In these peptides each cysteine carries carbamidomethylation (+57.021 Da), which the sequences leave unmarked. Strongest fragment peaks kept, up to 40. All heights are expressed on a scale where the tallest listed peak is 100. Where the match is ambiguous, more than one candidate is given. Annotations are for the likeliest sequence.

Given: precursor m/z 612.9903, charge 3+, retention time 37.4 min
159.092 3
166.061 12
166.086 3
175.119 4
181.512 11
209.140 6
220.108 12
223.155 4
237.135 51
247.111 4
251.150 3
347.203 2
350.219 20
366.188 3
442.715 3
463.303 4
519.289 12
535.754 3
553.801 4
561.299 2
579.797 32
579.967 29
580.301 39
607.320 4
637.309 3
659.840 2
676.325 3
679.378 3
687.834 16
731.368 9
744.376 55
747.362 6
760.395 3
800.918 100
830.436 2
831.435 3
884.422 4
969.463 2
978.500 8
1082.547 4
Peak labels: 175.119 y1; 519.289 y5; 731.368 y7; 366.188 y7^2+; 830.436 y8; 579.797 y11^2+; 637.309 y12^2+; 687.834 y13^2+; 744.376 y14^2+; 800.918 y15^2+; 579.967 y16^3+; 237.135 b2; 350.219 b3; 463.303 b4; 679.378 b6; 553.801 b10^2+; 659.840 b12^2+; 209.140 a2; 607.320 p-NH3^3+; 223.155 HI-CO internal; 251.150 HI internal; 580.301 y16^3+ iso1
Best hit: VHILTDGRDVPDGSSIR, very high
Explained intensity: 82%
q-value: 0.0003

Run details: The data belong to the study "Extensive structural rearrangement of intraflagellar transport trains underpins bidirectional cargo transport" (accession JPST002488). The sample was prepared from Chlamydomonas reinhardtii. Conditions of this sample: strain: CC-4422 (dhc1b-3, mt+); genotype: dhc1b-3 temperature-sensitive dynein-2 heavy chain mutant; material: cilia; treatment: 34 °C for 10 hours, in situ DSSO cross-linking; medium: Tris-acetate-phosphate (TAP); extract: DSSO cross-linked peptides, size exclusion chromatography fraction; fraction: SEC B12. For digestion, trypsin was used. Acquired on Orbitrap Eclipse.